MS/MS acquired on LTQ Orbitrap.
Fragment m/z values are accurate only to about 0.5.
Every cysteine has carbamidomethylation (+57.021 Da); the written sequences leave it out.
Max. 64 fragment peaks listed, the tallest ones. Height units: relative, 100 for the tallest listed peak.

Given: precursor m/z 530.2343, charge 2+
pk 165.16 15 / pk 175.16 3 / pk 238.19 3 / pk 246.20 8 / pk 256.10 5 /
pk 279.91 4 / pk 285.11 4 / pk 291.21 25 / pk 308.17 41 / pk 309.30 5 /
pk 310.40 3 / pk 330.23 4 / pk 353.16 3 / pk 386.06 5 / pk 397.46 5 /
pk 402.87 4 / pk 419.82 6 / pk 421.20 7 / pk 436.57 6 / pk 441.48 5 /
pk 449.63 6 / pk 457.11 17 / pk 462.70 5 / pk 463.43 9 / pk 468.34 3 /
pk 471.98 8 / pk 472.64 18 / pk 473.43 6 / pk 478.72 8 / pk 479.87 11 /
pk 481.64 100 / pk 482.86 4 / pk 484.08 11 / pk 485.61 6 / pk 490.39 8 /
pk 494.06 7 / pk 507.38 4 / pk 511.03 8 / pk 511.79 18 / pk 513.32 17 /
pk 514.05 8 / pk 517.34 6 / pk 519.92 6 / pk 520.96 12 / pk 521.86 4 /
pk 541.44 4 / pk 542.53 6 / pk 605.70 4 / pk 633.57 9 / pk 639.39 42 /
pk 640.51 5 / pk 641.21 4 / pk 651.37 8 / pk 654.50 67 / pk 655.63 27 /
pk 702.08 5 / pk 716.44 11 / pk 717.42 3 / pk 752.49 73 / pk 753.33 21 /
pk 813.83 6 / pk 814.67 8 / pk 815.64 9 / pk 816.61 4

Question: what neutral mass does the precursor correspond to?
It comes to 1058.454 Da, via (m/z − 1.00728) × 2.

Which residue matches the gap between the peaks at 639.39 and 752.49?
gap=113.10; residue=leucine or isoleucine (L/I); residue mass=113.08

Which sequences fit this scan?
FCIS(+79.97)PEVK [99%]

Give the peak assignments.
246.20 [y2]; 308.17 [b2]; 421.20 [b3]; 457.11 [y7++]; 481.64 [p-H3PO4++]; 490.39 [b4-H3PO4]; 541.44 [y5-H3PO4]; 639.39 [y5]; 640.51 [y5 isotope]; 654.50 [y6-H3PO4]; 655.63 [y6-H3PO4 isotope]; 716.44 [b6-H3PO4]; 717.42 [b6-H3PO4 isotope]; 752.49 [y6]; 753.33 [y6 isotope]; 814.67 [y7-H3PO4 or b6]; 815.64 [b7-H3PO4]; 816.61 [b7-H3PO4 isotope]

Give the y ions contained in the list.
y2, y5, y6 and y7.

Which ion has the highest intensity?
The annotation at m/z 481.64 is p-H3PO4++, which stands for the whole peptide after loss of phosphoric acid.

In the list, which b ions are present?
b2 and b3.